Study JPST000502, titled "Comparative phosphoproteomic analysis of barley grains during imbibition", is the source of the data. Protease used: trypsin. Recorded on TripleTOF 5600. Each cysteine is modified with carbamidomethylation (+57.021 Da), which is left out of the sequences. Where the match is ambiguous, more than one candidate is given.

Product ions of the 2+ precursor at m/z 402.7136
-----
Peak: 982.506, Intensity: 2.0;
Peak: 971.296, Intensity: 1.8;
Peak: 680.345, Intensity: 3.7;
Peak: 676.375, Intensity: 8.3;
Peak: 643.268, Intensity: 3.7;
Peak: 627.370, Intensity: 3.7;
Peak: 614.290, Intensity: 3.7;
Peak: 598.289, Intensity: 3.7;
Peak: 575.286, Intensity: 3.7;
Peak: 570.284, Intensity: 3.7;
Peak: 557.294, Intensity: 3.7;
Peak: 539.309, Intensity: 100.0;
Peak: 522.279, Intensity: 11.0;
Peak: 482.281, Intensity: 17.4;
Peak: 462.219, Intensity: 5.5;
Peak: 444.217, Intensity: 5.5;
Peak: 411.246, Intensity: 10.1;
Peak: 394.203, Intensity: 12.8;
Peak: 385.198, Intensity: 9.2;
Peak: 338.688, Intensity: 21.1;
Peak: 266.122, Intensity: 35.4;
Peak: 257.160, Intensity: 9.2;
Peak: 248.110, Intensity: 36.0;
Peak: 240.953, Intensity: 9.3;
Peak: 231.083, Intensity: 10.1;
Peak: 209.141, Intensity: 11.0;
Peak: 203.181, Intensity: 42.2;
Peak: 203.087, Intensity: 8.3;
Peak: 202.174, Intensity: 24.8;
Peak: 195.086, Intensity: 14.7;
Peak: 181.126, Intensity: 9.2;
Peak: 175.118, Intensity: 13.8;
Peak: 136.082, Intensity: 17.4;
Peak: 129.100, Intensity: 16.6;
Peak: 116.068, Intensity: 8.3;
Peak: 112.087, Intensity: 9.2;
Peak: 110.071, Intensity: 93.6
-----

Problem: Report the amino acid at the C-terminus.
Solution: The residue is arginine (R).

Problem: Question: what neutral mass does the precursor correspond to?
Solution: Result 803.413 Da; calc: (m/z − 1.00728) × 2.

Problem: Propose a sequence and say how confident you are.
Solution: GAHGAHVR [high]

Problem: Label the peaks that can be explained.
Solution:
175.118 y1
411.246 y3
482.281 y4
539.309 y5
676.375 y6
338.688 y6++
266.122 b3
257.160 y2-NH3
522.279 y5-NH3
248.110 b3-H2O
394.203 p-NH3++
195.086 int. HG
110.071 imm. H
112.087 imm. R-NH3